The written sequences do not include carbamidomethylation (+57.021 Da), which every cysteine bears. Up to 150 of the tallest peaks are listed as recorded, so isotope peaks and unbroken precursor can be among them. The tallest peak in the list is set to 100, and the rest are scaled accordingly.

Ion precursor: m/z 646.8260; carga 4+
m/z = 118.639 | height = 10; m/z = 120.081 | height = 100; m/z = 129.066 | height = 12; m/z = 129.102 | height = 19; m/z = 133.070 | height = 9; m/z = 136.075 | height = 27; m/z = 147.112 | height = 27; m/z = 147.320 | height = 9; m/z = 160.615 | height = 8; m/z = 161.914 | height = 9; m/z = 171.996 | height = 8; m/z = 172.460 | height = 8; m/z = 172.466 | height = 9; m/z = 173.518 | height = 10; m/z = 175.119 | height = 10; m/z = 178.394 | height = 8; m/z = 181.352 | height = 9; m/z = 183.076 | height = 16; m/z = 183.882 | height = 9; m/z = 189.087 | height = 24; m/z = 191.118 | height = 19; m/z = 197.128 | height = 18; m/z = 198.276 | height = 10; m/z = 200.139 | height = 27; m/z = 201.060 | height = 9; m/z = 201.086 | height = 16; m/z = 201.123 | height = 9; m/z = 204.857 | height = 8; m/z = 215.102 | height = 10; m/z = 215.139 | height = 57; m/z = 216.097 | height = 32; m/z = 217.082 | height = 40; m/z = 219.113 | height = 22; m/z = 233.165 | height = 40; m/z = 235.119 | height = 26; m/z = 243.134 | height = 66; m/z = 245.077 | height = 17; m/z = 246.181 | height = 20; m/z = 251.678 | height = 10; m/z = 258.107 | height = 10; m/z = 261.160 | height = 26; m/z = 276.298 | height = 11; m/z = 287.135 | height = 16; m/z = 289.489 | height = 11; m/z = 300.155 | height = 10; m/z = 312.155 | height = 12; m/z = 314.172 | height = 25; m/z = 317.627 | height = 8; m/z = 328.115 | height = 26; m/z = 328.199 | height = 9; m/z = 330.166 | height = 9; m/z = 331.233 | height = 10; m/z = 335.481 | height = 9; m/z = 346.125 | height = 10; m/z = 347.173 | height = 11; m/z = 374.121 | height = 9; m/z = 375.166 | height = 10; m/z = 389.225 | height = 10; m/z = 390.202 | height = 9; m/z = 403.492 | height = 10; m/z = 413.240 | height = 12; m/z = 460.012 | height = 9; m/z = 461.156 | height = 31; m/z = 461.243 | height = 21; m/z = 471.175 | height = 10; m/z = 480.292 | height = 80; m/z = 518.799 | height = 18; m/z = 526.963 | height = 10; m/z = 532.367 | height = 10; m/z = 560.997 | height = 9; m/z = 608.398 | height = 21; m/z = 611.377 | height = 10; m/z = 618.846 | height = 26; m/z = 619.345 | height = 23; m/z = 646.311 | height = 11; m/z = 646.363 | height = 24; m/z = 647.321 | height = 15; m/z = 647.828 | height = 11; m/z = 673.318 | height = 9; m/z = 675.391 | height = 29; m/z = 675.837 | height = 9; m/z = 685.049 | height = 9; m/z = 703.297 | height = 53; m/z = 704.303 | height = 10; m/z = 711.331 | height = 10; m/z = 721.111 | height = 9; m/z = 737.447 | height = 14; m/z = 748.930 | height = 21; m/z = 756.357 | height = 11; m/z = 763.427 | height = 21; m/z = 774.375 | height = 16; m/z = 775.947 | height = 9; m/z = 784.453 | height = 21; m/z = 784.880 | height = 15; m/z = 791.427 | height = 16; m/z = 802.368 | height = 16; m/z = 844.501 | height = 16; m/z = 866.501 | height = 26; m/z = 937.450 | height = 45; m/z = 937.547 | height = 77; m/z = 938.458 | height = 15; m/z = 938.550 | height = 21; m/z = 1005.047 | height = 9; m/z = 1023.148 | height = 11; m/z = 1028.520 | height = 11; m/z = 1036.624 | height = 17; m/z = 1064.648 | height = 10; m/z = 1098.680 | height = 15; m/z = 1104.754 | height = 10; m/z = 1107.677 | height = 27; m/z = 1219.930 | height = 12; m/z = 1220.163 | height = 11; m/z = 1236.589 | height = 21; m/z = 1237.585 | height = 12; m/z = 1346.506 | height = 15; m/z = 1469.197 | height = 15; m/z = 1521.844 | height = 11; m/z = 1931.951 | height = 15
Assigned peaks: y1 = 147.112 | y2 = 246.181 | y4 = 480.292 | y9 2+ = 518.799 | b2 = 243.134 | b3 = 330.166 | y1-H2O = 129.102 | b3-H2O = 312.155 | a2 = 215.139 | internal SQA = 287.135 | internal EAV = 300.155 | internal LEA = 314.172 | internal ESE-H2O = 328.115 | internal ESE = 346.125 | internal QAF = 347.173 | internal EED = 374.121 | internal FLE = 390.202 | internal LEAV = 413.240 | internal AFLE = 461.243 | Imm-F = 120.081
Candidate sequences:
1. LESEEDVSQAFLEAVAEEKPHVK (confidence 90%)
Modifications: none | Theoretical neutral mass: 2583.2704 Da | Precursor error: +1.7 ppm | Protein: Myosin light chain kinase, smooth muscle (MYLK, Q15746) | Measured neutral mass: 2583.275 Da

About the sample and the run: Species of origin: Homo sapiens. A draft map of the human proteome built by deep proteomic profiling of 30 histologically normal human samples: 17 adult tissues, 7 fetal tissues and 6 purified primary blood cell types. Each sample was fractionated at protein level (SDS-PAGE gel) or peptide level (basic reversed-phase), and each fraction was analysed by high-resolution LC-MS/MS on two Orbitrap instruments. The sample: clinical group: histologically normal; time: adult; material: colon; extract: SDS-PAGE gel protein fractionation; method: gel fractionation, LTQ Orbitrap Elite; fraction: 22. Digestion was done with trypsin. The data were collected using HCD fragmentation.